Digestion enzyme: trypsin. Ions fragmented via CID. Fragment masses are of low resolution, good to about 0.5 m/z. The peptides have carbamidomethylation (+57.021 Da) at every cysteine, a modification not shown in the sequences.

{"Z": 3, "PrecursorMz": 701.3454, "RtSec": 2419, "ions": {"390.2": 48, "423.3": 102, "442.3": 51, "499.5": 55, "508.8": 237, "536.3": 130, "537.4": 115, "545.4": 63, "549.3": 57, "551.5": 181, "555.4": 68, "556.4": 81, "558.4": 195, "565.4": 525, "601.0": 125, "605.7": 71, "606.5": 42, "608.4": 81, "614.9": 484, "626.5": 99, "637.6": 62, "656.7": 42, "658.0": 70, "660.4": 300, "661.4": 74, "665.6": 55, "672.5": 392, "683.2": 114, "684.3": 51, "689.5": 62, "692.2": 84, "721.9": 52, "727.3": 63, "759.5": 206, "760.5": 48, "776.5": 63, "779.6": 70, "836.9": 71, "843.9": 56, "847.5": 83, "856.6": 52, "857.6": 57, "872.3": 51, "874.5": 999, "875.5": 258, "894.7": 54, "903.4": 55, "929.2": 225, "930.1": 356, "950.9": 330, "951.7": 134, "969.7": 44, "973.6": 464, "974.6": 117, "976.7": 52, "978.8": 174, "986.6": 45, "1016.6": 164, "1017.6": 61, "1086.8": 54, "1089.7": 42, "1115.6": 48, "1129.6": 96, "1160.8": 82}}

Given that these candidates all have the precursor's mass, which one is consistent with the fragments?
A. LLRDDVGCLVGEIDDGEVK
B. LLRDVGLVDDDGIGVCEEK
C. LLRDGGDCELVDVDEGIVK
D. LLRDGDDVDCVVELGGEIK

C, sequence LLRDGGDCELVDVDEGIVK.

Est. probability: 99%
Identified fragments: 545.4 -> y5, 660.4 -> y6, 759.5 -> y7, 874.5 -> y8, 973.6 -> y9, 1086.8 -> y10, 608.4 -> y11++, 555.4 -> b5, 727.3 -> b7, 1016.6 -> b9, 508.8 -> b9++, 1129.6 -> b10, 565.4 -> b10++, 614.9 -> b11++, 672.5 -> b12++, 721.9 -> b13++, 779.6 -> b14++, 843.9 -> b15++, 929.2 -> b17++, 978.8 -> b18++, 856.6 -> y8-H2O, 556.4 -> b10-H2O++, 661.4 -> y6 iso1, 760.5 -> y7 iso1, 875.5 -> y8 iso1, 974.6 -> y9 iso1, 1017.6 -> b9 iso1